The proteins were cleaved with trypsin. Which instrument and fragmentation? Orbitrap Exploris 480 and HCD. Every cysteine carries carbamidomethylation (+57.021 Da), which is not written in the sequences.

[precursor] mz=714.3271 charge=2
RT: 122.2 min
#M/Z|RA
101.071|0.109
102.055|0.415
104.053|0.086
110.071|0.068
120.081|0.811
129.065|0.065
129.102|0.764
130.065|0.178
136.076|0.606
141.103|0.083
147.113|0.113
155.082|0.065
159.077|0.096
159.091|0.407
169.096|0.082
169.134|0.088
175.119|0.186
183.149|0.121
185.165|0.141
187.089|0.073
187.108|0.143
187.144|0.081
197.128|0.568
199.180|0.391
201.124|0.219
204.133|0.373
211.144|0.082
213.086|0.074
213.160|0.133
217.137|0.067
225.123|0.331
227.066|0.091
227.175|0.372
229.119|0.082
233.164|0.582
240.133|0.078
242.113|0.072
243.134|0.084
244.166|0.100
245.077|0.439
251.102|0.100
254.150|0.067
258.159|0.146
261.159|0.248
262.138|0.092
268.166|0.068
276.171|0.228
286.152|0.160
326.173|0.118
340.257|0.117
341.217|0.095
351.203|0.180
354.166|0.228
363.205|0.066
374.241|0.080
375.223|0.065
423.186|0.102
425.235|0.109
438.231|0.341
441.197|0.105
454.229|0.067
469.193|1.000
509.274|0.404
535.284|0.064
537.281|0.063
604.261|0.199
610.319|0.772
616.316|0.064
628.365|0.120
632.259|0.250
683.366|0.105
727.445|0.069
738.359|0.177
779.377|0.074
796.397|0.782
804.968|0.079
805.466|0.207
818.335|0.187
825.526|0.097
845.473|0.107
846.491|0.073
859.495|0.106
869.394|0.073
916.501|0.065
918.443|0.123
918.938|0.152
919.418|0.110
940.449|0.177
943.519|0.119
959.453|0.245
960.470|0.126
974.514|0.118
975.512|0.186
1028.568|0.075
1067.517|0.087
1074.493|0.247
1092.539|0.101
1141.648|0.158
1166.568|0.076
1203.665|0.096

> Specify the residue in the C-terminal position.
Glycine, written G.

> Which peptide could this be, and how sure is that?
[-17.0265]-QIEDYWTASFKG, near certain

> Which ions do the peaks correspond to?
Q immonium = 101.071 | E immonium = 102.055 | F immonium = 120.081 | Y immonium = 136.076 | internal AS = 159.077 | W immonium = 159.091 | y2-NH3 = 187.108 | a2 = 197.128 | y2 = 204.133 | b2 = 225.123 | internal ED-H2O = 227.066 | internal IE = 243.134 | internal ED = 245.077 | internal FK = 276.171 | a3 = 326.173 | y3 = 351.203 | b3 = 354.166 | internal SFK = 363.205 | y4 = 438.231 | a4 = 441.197 | b4 = 469.193 | y5 = 509.274 | a5 = 604.261 | y6 = 610.319 | b5 = 632.259 | y7-NH3 = 779.377 | y7 = 796.397 | b6 = 818.335 | y8 = 959.453 | y9 = 1074.493

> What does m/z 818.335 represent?
m/z: 818.335 | Ion: b6 | Description: the first 6 residues (QIEDYW), charge 1+

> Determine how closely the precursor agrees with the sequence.
The mass error is -0.6 ppm, as the calculated m/z is 714.3275.

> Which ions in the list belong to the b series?
b2, b3, b4, b5 and b6.

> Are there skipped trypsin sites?
1 missed: after K11.